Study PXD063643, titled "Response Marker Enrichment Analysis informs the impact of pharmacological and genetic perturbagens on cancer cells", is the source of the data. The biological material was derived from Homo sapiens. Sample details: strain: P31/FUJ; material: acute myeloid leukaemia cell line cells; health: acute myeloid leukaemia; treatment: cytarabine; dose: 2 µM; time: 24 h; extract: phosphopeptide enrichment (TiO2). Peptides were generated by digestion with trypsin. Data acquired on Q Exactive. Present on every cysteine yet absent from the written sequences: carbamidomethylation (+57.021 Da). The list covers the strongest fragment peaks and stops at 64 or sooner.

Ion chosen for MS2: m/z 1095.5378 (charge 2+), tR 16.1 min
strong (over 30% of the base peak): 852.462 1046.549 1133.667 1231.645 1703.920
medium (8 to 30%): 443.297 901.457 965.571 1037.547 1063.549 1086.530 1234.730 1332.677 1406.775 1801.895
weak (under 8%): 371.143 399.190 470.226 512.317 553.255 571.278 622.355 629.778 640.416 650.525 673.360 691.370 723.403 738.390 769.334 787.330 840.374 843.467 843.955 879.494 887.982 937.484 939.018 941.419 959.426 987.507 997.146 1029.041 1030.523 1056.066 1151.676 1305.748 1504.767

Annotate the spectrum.
443.297 → y4
470.226 → int(PAETA)
512.317 → y5-H3PO4
622.355 → int(PAPVEK)
640.416 → y6-H3PO4
738.390 → y6
769.334 → b8-H2O
840.374 → b9-H2O
852.462 → y17-H3PO4++
887.982 → y18-H3PO4++
901.457 → y17++
941.419 → b10-H2O
959.426 → b10
965.571 → y9-H3PO4
987.507 → y19++
1046.549 → p-H3PO4++
1063.549 → y9
1086.530 → p-H2O++
1133.667 → y11-H3PO4
1231.645 → y11
1234.730 → y12-H3PO4
1305.748 → y13-H3PO4
1332.677 → y12
1406.775 → y14-H3PO4
1504.767 → y14
1703.920 → y17-H3PO4
1801.895 → y17

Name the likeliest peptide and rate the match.
SETAPAETATPAPVEKS(+79.97)PAKK, 0.99

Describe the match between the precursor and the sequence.
m/z (calc) = 1095.5381; error = -0.3 ppm.

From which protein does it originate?
Histone H1.5 (H1-5, P16401), residues 2 to 22.

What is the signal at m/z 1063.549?
Ion y9 is the peak at m/z 1063.549: the last 9 residues (PVEKSPAKK), charge 1+.

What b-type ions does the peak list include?
b10.